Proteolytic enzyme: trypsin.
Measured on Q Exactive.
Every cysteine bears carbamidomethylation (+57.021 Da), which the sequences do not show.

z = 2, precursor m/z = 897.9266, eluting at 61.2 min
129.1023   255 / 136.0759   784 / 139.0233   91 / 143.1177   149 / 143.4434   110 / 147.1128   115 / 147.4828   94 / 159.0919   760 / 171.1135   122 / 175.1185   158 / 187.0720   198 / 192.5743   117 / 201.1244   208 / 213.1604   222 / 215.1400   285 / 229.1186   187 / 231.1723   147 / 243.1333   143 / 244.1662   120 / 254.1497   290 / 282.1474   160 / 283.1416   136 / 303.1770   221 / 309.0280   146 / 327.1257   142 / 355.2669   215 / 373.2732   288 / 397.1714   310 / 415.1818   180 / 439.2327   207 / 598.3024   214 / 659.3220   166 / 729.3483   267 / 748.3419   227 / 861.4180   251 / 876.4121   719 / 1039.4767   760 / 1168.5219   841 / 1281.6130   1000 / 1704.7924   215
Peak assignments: y1 at 175.1185; y3 at 303.1770; y6 at 598.3024; y7 at 729.3483; y8 at 876.4121; y9 at 1039.4767; y10 at 1168.5219; y11 at 1281.6130; y13^2 at 748.3419; b2 at 187.0720; b4 at 415.1818; b3-H2O at 282.1474; b4-H2O at 397.1714; internal-GL-CO at 143.1177; internal-GL at 171.1135; internal-LD-CO at 201.1244; internal-VL at 213.1604; internal-LE-CO at 215.1400; internal-LD at 229.1186; internal-LE at 243.1333; imm Y at 136.0759
Proposed peptides: {"EGLDVLEYFMSAHGAR": "99%"}
Formula: C79H119N21O25S | Calculated monoisotopic mass: 1793.8407 Da | Error: -1.1 ppm | Explained intensity: 66% | Bond coverage: 11 of 15 | Neutral mass: 1793.839 Da